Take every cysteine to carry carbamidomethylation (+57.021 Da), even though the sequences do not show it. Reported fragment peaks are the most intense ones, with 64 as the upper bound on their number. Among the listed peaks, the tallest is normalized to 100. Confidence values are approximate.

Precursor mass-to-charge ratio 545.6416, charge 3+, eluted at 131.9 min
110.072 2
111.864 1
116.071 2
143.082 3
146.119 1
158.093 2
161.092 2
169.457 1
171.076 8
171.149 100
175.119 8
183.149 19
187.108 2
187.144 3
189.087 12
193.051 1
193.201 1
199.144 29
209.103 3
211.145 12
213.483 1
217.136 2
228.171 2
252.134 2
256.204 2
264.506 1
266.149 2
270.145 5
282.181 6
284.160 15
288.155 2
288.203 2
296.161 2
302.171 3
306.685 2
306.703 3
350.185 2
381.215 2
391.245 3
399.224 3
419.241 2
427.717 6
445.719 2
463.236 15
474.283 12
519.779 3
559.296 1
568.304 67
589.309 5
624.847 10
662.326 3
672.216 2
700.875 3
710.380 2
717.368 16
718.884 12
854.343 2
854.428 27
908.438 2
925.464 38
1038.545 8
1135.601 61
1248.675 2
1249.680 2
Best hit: QQAVLLKHQERER (85%)
Formula: C69H119N25O21 | Calculated monoisotopic mass: 1633.9012 Da | Bond coverage: 4 of 12 | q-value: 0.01 | Protein: Bromodomain adjacent to zinc finger domain protein 2B (BAZ2B, Q9UIF8) | Residues: 995-1007 | Organism: Homo sapiens | Measured neutral mass: 1633.903 Da | Order not shown by the fragments: Q1-K7, E10-E12
Assigned peaks: y6 = 854.428; y5 = 717.368; y1 = 175.119; y6^2+ = 427.717; y4 = 589.309; imm H = 110.072; y5-H2O^2+ = 350.185; y1-NH3 = 158.093

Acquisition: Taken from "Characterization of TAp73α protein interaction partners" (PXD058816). Material from Homo sapiens was analysed. Sample conditions: strain: SaOS-2; material: cells; genotype: TAp73α overexpression; extract: anti-p73 co-immunoprecipitation eluate. Protease: trypsin. Peptides were fragmented with HCD and the spectra were recorded on Q Exactive HF.